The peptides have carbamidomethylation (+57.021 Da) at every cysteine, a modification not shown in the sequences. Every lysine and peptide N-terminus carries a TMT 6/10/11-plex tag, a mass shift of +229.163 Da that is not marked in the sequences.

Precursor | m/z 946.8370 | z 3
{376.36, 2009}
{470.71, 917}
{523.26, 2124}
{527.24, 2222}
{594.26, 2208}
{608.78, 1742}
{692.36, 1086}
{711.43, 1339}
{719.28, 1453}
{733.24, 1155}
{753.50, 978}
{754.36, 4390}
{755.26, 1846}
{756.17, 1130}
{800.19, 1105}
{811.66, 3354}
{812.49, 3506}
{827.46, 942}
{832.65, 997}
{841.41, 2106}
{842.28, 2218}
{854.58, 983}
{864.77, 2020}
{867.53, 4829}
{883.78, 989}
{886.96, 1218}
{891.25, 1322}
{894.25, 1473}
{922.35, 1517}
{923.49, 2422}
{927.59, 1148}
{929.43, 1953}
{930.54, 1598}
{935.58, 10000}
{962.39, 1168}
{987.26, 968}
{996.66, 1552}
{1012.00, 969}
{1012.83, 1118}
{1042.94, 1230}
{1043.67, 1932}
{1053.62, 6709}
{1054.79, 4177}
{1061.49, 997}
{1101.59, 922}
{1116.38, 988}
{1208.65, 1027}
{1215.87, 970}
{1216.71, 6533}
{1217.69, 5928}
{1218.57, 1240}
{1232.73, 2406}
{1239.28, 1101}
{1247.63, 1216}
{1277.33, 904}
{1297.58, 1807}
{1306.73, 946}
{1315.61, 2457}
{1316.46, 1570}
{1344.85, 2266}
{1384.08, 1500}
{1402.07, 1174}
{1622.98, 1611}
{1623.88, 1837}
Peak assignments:
376.36 → y1 +K
523.26 → y2 +F
594.26 → y3 +A
754.36 → y4 +C
867.53 → y5 +L
811.66 → y13^2
841.41 → b5
1216.71 → b8 +VLY
1042.94 → b17^2
1053.62 → y6 or b7
755.26 → y4+i
1217.69 → b8+i
Candidate sequences:
1. YSTFLVLYPTGAGGEWLCAFK | confident
Monoisotopic mass: 2837.4868 Da
Precursor error: +0.8 ppm
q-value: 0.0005
Protein: very-long-chain (3R)-3-hydroxyacyl-CoA dehydratase (PAPYR_2435, A0ABQ8UVI1)

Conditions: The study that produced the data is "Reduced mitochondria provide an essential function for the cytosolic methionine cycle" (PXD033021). The sample under study is from Paratrimastix pyriformis. Cleaved with trypsin. Acquired on Orbitrap Fusion with CID. The fragment scans are low resolution (about ±0.5 m/z).